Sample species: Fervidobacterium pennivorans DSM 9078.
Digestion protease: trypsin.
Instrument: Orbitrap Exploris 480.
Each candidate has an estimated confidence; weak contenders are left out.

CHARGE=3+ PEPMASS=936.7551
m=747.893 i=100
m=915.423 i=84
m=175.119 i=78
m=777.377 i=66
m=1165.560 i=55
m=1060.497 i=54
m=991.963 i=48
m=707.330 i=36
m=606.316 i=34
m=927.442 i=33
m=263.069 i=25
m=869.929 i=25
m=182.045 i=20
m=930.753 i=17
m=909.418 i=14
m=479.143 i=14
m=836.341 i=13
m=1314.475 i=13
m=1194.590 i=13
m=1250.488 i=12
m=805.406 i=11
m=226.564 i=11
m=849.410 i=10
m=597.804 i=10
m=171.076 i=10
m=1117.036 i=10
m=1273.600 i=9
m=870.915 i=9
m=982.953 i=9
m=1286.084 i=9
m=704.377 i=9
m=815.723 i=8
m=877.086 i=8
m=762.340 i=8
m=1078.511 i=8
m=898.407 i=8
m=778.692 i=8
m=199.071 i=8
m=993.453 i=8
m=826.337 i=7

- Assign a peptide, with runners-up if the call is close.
  #1 DM[+15.9949]TDPLHEDEDSPVPGLTHRYPDR, probability 0.99

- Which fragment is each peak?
  y13++	747.893
precursor-CH4SO+++	915.423
y1	175.119
y20++	1165.560
y18++	1060.497
y17++	991.963
y10++	606.316
y16++	927.442
b2	263.069
y15++	869.929
precursor-H2O+++	930.753
b4	479.143
b11	1314.475
y10-NH3	1194.590
y14++	805.406
y10-NH3++	597.804
y19++	1117.036
y22++	1273.600
y17-H2O++	982.953
y12++	704.377
y21+++	815.723
b7-CH4SO	762.340
y23+++	898.407
b2-CH4SO	199.071
b7	826.337